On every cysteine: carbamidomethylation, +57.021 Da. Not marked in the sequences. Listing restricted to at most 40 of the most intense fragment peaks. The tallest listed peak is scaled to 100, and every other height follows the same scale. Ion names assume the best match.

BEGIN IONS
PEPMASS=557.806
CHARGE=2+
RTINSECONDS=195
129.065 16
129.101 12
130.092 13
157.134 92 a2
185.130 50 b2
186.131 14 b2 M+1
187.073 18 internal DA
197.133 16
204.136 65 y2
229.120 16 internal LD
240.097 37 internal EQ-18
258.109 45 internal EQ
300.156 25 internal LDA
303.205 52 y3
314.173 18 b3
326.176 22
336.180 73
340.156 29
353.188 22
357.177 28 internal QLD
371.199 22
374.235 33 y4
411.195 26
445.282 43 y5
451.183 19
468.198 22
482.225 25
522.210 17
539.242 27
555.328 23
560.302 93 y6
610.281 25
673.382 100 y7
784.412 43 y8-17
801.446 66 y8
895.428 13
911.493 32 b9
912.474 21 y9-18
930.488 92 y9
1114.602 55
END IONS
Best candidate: ALEQLDAAVGK [99%]
Elemental formula: C48H83N13O17
Matched intensity: 67%
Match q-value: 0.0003

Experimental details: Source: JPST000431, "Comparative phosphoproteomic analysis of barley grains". The digesting enzyme was trypsin. Tandem mass spectra were obtained on TripleTOF 5600.